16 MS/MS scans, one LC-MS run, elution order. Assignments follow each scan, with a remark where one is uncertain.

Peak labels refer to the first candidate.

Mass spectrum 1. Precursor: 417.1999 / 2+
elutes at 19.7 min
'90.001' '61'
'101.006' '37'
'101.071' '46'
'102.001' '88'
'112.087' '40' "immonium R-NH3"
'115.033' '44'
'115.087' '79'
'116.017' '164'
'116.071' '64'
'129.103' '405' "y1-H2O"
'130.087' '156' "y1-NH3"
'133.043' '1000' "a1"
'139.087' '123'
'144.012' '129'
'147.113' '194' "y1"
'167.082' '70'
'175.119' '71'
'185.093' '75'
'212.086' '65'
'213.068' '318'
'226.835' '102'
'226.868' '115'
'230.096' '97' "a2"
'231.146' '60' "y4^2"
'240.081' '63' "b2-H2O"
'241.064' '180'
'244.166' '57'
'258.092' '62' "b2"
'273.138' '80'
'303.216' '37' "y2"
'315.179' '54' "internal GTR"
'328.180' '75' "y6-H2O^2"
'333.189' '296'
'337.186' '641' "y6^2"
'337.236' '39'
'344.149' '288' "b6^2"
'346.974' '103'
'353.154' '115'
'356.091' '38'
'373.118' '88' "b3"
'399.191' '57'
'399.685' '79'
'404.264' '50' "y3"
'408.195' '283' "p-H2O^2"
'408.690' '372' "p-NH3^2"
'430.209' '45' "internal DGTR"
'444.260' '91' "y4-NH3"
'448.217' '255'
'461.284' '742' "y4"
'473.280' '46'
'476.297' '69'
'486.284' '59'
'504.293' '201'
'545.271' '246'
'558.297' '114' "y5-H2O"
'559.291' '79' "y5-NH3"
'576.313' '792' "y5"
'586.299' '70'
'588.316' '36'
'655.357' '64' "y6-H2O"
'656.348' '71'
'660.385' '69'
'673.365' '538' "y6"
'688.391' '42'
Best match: C(+57.02)PDGTRK
P(correct): 99%
Precursor error: -1.1 ppm
Matched intensity: 62%
Cleavages seen: 6 of 6
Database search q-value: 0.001
Cleavage: one end was not made by the enzyme

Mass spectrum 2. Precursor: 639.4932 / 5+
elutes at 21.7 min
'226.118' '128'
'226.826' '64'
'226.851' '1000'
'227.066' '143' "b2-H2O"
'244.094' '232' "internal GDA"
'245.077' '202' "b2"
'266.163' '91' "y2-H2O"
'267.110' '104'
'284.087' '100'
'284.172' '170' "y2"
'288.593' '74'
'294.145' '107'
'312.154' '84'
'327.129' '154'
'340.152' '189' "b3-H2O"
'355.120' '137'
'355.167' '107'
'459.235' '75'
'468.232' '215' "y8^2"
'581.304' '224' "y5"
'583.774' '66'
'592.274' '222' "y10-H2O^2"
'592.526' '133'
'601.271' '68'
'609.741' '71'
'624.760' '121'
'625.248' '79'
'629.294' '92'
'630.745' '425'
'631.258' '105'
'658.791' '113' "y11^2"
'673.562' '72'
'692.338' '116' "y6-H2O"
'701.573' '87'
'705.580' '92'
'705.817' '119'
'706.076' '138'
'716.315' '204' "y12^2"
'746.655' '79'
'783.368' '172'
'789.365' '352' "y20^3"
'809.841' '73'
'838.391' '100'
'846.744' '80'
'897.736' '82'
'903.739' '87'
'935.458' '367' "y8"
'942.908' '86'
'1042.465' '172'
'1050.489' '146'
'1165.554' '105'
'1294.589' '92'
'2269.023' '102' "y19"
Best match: EDLQGDAVPERHATKDDN(+0.98)EHPQEPAEHK
P(correct): 85%
Precursor error: -1.5 ppm
Matched intensity: 37%
Cleavages seen: 8 of 27
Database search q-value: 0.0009

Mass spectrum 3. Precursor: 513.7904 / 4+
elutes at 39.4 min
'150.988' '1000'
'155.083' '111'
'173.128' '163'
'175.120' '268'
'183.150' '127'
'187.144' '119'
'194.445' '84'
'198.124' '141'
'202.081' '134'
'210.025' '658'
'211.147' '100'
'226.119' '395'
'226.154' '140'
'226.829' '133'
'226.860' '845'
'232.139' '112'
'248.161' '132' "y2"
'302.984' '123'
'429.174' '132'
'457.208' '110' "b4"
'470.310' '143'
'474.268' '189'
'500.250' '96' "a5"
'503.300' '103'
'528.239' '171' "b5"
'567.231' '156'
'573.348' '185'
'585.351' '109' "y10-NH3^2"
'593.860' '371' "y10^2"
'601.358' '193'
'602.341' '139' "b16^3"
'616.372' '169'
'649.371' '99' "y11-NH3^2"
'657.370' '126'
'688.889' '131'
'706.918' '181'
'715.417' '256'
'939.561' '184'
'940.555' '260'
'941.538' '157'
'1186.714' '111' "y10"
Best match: VN(+0.98)NQALPQPIERTITKTK
P(correct): 40%
Close rivals: VNN(+0.98)QALPQPIERTITKTK - 15%

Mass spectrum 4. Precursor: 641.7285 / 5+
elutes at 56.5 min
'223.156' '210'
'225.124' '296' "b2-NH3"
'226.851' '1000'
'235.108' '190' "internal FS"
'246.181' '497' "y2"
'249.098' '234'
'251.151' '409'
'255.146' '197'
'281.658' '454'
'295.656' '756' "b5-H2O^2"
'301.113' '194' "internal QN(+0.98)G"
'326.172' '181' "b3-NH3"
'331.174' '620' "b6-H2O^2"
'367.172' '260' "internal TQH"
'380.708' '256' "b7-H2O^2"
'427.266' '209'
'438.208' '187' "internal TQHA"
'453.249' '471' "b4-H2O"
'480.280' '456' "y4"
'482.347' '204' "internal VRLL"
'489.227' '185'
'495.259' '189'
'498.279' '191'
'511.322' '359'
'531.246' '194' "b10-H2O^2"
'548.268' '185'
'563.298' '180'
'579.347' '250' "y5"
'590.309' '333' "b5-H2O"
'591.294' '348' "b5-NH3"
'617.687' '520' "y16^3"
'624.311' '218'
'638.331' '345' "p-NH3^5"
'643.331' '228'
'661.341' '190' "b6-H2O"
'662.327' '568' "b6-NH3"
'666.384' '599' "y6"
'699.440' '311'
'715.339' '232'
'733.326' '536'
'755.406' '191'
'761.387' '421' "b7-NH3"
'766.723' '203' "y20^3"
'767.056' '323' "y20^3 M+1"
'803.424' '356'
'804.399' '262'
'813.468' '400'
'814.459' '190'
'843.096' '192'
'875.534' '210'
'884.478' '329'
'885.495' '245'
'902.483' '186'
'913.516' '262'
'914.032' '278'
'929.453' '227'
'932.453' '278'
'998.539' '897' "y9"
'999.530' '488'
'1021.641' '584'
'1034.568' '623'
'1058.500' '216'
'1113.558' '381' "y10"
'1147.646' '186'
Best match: QLTQHAVEGDC(+57.02)DVRLLKQN(+0.98)GQFSVSFVK
P(correct): 85%
Precursor error: +0.9 ppm
Matched intensity: 47%
Cleavages seen: 8 of 27
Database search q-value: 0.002
From protein: Alpha-2-HS-glycoprotein (AHSG, A0A5F5Q0V8)

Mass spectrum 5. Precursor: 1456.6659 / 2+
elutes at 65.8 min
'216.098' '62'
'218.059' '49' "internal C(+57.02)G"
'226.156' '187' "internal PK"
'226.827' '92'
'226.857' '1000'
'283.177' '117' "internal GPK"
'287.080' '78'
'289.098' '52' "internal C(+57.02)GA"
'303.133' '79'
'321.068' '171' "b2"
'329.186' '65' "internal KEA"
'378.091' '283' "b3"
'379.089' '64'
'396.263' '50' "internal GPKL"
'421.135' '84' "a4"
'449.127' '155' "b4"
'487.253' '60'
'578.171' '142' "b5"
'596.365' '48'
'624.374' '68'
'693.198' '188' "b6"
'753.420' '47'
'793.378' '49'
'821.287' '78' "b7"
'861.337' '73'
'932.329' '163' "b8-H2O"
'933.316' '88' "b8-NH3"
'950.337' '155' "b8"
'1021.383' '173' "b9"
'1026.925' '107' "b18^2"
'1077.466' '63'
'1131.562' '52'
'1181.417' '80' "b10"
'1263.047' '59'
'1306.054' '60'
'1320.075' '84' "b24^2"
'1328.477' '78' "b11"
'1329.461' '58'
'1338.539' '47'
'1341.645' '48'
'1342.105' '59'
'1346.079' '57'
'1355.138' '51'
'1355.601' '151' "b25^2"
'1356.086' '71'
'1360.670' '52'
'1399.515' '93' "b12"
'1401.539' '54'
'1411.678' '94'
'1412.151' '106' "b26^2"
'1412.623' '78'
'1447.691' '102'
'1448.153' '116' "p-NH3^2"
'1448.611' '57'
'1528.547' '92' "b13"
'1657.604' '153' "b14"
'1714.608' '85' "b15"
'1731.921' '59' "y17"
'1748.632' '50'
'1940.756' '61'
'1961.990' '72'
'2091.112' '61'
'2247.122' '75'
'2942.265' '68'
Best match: C(+57.02)C(+57.02)GAEDKEAC(+57.02)FAEEGPKLVASSQ(+0.98)LALA
P(correct): 75%
Close rivals: C(+57.02)C(+57.02)GAEDKEAC(+57.02)FAEEGPKLVASSQLALA isolated at M+1 - 10%
From protein: Albumin (ALB, A0A3Q2I2E9)

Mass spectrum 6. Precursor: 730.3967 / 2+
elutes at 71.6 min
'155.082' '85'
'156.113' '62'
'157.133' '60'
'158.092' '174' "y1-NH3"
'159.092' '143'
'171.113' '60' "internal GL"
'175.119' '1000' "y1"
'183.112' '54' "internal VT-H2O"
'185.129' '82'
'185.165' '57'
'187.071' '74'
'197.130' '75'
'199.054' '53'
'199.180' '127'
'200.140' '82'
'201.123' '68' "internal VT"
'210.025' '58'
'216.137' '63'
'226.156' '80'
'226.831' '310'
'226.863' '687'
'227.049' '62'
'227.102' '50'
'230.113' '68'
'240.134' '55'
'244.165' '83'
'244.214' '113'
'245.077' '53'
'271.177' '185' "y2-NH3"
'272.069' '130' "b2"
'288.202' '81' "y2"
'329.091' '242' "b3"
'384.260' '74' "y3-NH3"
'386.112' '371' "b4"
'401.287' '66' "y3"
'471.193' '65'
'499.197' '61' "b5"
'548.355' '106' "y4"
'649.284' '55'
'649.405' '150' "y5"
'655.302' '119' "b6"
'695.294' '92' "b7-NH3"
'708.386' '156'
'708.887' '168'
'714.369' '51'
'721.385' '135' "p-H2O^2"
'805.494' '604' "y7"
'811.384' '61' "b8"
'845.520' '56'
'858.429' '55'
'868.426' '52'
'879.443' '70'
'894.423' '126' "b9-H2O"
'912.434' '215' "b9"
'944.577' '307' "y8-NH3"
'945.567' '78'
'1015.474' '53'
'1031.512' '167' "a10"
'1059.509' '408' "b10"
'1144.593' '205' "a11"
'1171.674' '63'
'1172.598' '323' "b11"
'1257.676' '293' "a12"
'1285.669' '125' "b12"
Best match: C(+57.02)Q(-17.03)GGLRGVTFLLR
P(correct): 75%

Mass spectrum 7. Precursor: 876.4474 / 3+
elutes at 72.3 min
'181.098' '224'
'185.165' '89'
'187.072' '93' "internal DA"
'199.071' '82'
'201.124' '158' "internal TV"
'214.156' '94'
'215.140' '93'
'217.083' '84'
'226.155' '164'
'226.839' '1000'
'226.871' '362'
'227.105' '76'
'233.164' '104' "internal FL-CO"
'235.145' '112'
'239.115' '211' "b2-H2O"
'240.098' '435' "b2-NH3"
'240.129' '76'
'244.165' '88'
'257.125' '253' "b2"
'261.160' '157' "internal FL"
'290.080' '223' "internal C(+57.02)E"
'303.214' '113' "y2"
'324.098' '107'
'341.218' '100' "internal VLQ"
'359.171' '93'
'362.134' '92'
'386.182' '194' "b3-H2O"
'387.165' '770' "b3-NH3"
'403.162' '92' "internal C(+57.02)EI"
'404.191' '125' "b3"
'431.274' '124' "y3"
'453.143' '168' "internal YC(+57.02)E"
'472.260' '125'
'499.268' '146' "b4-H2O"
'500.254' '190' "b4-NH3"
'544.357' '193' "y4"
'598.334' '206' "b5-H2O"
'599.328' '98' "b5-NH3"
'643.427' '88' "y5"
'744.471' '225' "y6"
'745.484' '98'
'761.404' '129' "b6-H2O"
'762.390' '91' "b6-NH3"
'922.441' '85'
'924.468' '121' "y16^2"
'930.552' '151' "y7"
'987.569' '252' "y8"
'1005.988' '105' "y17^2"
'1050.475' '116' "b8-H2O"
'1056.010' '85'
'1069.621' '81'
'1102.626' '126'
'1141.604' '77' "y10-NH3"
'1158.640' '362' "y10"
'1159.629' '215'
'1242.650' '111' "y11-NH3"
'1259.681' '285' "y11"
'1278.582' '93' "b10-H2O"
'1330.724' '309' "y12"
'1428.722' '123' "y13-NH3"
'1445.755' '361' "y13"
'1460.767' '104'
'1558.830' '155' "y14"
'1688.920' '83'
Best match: QQFLVYC(+57.02)EIDATGNGWTVLQKR isolated at M+1
P(correct): 90%
Matched intensity: 66%
Cleavages seen: 16 of 21
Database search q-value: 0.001
From protein: Fibrinogen gamma chain (FGG, F6W2Y1)

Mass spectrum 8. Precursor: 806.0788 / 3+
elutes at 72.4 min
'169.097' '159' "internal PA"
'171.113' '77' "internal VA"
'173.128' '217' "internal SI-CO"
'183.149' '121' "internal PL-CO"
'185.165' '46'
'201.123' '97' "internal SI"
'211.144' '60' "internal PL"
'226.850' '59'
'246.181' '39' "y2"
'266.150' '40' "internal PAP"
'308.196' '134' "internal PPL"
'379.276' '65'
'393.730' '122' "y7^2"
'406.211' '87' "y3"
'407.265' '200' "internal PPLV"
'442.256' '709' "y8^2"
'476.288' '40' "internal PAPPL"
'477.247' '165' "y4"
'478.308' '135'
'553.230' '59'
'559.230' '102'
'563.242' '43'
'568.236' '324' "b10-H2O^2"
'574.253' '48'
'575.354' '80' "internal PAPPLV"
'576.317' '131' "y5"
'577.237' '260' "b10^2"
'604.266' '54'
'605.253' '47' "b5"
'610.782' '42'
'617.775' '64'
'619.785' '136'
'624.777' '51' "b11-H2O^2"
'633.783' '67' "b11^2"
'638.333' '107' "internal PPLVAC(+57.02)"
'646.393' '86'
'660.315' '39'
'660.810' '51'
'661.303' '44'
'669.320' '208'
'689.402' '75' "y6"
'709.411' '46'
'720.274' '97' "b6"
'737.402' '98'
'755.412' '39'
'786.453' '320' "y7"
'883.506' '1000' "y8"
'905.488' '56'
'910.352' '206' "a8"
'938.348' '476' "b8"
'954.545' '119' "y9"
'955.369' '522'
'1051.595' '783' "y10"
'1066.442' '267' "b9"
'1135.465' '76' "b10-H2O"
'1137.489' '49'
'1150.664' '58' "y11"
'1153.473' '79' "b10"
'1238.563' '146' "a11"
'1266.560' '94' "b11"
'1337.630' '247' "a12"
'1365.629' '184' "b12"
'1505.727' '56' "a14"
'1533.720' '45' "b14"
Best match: C(+39.99)ASFRDSMKSIVPAPPLVAC(+57.02)VK
P(correct): 70%

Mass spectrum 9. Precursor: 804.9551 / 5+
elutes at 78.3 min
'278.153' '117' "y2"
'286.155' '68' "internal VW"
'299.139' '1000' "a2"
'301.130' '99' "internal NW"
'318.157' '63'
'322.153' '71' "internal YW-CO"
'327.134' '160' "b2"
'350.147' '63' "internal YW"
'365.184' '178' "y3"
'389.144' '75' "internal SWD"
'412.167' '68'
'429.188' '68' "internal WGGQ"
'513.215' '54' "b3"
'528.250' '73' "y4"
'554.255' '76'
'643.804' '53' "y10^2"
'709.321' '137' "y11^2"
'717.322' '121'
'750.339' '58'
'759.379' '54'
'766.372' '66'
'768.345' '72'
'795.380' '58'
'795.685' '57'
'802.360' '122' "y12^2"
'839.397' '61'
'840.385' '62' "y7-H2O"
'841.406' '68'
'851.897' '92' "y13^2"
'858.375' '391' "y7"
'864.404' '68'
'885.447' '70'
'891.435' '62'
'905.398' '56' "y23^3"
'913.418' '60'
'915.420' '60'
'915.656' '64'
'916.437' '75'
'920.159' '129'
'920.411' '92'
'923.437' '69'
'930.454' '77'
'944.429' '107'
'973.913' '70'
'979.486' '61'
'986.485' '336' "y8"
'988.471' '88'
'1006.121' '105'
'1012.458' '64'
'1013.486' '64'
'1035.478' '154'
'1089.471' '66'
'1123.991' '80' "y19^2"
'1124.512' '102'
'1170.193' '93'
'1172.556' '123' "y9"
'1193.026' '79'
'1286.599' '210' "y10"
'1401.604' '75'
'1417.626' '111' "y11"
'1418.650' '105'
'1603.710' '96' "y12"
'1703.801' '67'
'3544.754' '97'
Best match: YYWGGQYSWDMAKHGTDDGVVWMNWKGSWYSMK isolated at M+1
P(correct): 90%
Matched intensity: 56%
Cleavages seen: 14 of 32
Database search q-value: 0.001
From protein: Fibrinogen beta chain (FGB, F6PH38)

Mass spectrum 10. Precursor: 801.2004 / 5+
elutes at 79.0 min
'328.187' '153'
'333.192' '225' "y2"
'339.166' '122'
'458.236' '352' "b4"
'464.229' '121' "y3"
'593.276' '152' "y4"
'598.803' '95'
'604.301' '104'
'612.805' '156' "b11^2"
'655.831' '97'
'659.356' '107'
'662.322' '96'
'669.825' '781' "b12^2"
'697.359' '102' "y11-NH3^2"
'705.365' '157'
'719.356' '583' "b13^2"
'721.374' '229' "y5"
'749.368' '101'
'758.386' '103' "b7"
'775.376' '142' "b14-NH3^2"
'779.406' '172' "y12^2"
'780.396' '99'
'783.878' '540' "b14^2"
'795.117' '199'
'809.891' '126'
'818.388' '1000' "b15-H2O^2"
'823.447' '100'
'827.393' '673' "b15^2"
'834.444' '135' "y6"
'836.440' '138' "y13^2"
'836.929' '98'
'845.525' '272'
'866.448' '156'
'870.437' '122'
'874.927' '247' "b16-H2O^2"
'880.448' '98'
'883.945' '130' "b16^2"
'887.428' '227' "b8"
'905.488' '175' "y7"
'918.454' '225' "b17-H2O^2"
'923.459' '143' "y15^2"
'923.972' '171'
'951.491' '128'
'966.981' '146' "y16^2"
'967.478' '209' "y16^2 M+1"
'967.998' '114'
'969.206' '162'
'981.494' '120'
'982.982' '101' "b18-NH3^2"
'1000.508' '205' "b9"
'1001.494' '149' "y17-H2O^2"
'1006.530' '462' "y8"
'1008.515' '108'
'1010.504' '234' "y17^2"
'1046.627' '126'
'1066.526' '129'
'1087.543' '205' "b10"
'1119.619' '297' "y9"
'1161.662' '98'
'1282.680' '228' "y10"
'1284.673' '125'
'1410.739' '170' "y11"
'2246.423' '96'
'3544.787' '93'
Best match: SVRN(+0.98)SVNELSHNVESISQSSSSNFQYITALKEMWK isolated at M+1
P(correct): 75%
Close rivals: SVRNSVN(+0.98)ELSHNVESISQSSSSNFQYITALKEMWK isolated at M+1 - 15%
From protein: Fibrinogen beta chain (FGB, F6PH38)

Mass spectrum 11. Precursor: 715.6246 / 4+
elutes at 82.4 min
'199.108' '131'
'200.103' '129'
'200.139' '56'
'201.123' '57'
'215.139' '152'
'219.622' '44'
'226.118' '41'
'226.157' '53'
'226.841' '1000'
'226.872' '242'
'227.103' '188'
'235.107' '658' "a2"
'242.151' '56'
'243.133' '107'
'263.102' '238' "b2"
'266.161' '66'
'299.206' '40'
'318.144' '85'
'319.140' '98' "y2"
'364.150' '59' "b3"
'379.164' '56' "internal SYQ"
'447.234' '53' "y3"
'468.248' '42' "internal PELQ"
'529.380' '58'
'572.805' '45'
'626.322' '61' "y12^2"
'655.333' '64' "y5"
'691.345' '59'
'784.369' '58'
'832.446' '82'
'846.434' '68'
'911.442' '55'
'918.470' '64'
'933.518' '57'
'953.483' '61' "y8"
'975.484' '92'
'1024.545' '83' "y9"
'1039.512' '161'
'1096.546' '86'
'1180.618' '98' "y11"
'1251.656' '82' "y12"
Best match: DFTPELQASYQKVVAGVANALAHKYH isolated at M+2
P(correct): 90%
Matched intensity: 33%
Cleavages seen: 9 of 25
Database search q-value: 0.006
From protein: Hemoglobin subunit beta (HBB, P02062)

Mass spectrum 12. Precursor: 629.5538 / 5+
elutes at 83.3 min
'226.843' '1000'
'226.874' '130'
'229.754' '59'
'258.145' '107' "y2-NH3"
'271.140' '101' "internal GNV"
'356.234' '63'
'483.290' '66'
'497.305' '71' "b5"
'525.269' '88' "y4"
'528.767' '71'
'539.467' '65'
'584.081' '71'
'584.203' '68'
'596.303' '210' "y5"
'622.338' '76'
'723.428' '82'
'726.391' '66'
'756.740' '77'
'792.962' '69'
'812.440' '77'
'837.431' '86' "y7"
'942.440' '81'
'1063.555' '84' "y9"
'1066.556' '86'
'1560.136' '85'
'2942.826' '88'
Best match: LLGNVLVVVLARHFGKDFTPELQASYQK isolated at M+1
P(correct): 60%

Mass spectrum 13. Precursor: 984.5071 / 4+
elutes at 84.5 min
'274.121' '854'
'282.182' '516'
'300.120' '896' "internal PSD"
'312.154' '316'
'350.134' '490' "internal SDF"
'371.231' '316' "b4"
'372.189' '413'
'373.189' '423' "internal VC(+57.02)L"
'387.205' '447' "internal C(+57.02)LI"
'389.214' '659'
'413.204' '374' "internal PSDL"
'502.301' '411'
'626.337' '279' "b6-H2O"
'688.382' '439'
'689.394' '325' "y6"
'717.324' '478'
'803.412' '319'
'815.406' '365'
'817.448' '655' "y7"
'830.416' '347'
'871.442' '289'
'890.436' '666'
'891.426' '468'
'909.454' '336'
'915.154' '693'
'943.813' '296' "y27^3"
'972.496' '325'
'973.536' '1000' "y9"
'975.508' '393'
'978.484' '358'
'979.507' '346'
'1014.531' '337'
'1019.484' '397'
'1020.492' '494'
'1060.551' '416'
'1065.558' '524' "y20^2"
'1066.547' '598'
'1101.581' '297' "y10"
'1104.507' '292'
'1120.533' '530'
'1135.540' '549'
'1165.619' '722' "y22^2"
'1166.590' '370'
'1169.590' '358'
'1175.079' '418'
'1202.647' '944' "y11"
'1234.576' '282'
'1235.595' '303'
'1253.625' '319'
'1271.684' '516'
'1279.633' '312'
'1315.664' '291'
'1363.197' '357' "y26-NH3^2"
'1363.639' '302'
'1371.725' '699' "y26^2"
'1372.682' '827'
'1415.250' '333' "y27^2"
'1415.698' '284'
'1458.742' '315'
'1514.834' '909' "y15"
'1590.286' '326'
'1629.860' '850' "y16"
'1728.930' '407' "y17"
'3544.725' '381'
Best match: ATVVC(+57.02)LISDFSPSDLTVSWKVN(+0.98)GAAITQGVQTTRPSK
P(correct): 90%
Precursor error: -3.9 ppm
Matched intensity: 39%
Cleavages seen: 13 of 36
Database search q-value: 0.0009
From protein: Immmunoglobulin lambda light chain variable region (IGL, A0A0A1E487)

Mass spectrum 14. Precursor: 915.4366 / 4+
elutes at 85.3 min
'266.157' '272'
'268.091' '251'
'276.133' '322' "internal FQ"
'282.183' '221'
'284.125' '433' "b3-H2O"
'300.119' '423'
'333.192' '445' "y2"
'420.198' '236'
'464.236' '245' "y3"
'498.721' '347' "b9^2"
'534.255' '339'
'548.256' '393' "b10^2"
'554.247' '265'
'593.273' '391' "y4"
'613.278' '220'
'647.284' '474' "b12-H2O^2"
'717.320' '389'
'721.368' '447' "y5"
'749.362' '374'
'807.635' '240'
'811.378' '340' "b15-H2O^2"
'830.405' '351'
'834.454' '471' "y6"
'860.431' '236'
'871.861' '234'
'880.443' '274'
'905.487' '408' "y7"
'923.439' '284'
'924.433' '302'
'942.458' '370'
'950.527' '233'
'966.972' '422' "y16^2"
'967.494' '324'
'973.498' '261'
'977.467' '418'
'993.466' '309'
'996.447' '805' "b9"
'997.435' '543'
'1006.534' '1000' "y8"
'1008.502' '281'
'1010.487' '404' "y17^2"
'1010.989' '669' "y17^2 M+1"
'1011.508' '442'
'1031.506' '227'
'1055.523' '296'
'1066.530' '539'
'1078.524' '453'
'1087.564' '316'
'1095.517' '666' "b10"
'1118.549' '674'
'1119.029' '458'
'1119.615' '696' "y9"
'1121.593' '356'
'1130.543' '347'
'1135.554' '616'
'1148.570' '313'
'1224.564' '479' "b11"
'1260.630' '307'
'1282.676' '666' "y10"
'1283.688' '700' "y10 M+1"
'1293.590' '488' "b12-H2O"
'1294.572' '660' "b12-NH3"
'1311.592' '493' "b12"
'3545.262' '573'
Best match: N(+0.98)SVNELSHNVESISQSSSSNFQYITALKEMWK
P(correct): 65%
Close rivals: NSVNELSHN(+0.98)VESISQSSSSNFQYITALKEMWK - 10%; NSVN(+0.98)ELSHNVESISQSSSSNFQYITALKEMWK - 10%
From protein: Fibrinogen beta chain (FGB, F6PH38)

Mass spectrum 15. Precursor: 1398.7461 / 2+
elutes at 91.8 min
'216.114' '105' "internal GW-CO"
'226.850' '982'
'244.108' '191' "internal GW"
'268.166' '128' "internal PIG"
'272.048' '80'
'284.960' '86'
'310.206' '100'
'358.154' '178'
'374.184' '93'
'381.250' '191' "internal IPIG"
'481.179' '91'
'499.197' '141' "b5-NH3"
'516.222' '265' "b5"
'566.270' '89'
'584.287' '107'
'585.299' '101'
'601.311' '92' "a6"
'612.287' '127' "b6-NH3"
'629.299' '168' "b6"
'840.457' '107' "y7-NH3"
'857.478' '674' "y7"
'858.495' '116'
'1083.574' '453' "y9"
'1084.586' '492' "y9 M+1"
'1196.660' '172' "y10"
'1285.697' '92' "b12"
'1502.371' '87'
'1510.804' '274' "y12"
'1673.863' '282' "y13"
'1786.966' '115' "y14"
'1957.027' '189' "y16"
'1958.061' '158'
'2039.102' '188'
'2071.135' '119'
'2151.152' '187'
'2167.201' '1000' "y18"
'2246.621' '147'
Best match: SAGWNIPIGLLYWQLPEPRESLQK isolated at M+1
P(correct): 90%
Matched intensity: 64%
Cleavages seen: 9 of 23
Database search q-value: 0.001

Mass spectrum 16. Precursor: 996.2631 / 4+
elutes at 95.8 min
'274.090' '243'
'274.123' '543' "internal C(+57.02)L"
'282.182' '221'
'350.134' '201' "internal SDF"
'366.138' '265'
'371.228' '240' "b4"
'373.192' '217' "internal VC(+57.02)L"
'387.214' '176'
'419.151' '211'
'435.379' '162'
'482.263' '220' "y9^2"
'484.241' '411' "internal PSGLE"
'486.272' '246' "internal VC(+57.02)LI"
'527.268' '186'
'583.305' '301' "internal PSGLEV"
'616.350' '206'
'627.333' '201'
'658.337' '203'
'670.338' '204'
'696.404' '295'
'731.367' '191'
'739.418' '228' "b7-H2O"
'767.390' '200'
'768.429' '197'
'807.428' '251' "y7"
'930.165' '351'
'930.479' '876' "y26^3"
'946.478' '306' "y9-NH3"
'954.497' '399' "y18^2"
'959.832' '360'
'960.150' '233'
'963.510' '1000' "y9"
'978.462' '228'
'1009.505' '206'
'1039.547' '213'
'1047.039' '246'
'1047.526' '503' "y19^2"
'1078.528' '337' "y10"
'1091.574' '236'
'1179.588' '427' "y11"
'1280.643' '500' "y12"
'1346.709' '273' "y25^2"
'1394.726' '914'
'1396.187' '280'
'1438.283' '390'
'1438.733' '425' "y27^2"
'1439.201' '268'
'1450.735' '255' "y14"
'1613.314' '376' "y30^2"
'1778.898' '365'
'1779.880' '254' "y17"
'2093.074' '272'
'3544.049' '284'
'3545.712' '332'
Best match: ATVVC(+57.02)LISDFSPSGLEVIWKVN(+0.98)DAVTTDGVQTTRSSK
P(correct): 45%
Close rivals: ATVVC(+57.02)LISDFSPSGLEVIWKVNDAVTTDGVQTTRSSK isolated at M+1 - 45%

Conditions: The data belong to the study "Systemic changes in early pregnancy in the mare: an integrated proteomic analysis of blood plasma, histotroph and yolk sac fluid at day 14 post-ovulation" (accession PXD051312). This one is from Equus caballus. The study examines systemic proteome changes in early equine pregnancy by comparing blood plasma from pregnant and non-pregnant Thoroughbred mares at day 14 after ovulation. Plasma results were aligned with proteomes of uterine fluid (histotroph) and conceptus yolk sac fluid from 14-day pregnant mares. Plasma lysed in Na2CO3 with inhibitors, sonicated, urea/thiourea denatured, reduced (DTT), alkylated (iodoacetamide), Lys-C/trypsin digested, lipids precipitated with formic acid, desalted; processed in batches of 12; LC-MS/MS on Orbitrap (Exactive Plus / Exploris 480). Experimental condition: health: non-pregnant; time: day 14 post-ovulation. Digestion protease: trypsin. Peptides were fragmented with HCD.